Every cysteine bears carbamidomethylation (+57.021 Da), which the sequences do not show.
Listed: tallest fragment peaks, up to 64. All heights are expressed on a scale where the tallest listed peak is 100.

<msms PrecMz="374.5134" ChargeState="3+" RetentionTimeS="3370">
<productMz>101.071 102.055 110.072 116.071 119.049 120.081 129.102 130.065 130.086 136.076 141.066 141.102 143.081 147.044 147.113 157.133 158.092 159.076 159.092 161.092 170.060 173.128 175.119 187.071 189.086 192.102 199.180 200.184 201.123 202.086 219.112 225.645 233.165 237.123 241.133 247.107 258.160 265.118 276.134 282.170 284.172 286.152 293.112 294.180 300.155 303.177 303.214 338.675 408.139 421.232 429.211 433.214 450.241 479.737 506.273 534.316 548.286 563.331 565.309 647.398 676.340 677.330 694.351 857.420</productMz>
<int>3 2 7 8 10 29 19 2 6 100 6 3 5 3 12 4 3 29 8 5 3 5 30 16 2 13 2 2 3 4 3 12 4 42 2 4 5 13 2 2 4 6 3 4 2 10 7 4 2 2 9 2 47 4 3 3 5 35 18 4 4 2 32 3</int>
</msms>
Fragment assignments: 175.119 -> y1 +R; 303.214 -> y2 +K; 225.645 -> y3²⁺ +F; 565.309 -> y4 +D; 694.351 -> y5 +E; 857.420 -> y6 +Y; 429.211 -> y6²⁺; 479.737 -> y7²⁺ +T; 265.118 -> b2 +YT; 158.092 -> y1-NH3; 548.286 -> y4-NH3; 676.340 -> y5-H2O; 677.330 -> y5-NH3; 338.675 -> y5-H2O²⁺; 247.107 -> b2-H2O; 237.123 -> a2; 293.112 -> internal YE; 408.139 -> internal YED; 102.055 -> immonium E; 120.081 -> immonium F; 136.076 -> immonium Y
Assignment: YTYEDFKR
Confidence in the match: 99%
Elemental formula: C52H72N12O16
Theoretical neutral mass: 1120.5189 Da
Error: -0.5 ppm
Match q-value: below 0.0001
Species: Mus musculus
Measured neutral mass: 1120.518 Da
Order not shown by the fragments: none

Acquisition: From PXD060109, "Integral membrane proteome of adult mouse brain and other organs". Organism(s): Mus musculus. Sample conditions: genotype: wild type; material: kidney; extract: integral membrane fraction (carbonate-extracted); time: adult. The digestion used trypsin.